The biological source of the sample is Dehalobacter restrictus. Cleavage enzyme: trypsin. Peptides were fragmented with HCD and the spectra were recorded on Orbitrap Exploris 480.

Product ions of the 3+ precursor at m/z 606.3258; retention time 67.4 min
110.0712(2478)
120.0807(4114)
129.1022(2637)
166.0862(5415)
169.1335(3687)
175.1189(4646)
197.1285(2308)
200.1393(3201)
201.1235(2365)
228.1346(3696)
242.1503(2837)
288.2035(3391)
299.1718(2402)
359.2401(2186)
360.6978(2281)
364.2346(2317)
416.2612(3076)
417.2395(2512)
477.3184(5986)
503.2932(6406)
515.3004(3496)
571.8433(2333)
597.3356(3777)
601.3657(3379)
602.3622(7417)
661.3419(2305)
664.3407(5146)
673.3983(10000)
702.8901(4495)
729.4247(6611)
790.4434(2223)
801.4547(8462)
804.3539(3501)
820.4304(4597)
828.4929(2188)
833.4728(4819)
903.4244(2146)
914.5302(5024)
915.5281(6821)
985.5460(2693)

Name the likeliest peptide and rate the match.
VM(+15.99)PNTSSAVLQAVSGLAR
Confidence in the match: secure

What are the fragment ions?
y1 175.1189; y3 359.2401; y4 416.2612; y5 503.2932; y6 602.3622; y7 673.3983; y8 801.4547; b8 804.3539; b9 903.4244; internal-GLA 242.1503; internal-QAV 299.1718